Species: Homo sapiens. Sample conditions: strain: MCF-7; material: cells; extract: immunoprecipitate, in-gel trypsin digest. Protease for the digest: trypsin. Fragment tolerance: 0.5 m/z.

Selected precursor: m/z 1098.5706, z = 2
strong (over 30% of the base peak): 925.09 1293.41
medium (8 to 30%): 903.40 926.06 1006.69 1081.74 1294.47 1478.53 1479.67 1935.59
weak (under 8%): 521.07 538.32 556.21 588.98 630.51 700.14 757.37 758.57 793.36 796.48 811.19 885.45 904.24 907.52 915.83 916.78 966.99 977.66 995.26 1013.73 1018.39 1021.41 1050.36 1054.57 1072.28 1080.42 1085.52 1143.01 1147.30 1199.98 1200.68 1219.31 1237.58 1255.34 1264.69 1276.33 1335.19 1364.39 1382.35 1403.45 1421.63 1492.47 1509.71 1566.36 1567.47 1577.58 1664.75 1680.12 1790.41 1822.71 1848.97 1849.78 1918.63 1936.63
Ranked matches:
1) ALYPSSVGQPFQGAYLE[Methyl]INK - fairly high
PTMs: methylation on E17
Monoisotopic mass: 2195.1263 Da
Mass error: +0.2 ppm
Bonds covered: 11 of 19
From protein: Unconventional myosin-Ib (MYO1B, O43795)
Residues: 953-972
Organism: Homo sapiens
Interpreted peaks:
mz,ion
793.36,y6
1293.41,y11
1421.63,y12
1478.53,y13
1577.58,y14
925.09,y17(2+)
1006.69,y18(2+)
903.40,b9
1147.30,b11
1566.36,b15
1822.71,b17
1935.59,b18
1276.33,y11-NH3
700.14,b7-H2O
1294.47,y11+i
1479.67,y13+i
1936.63,b18+i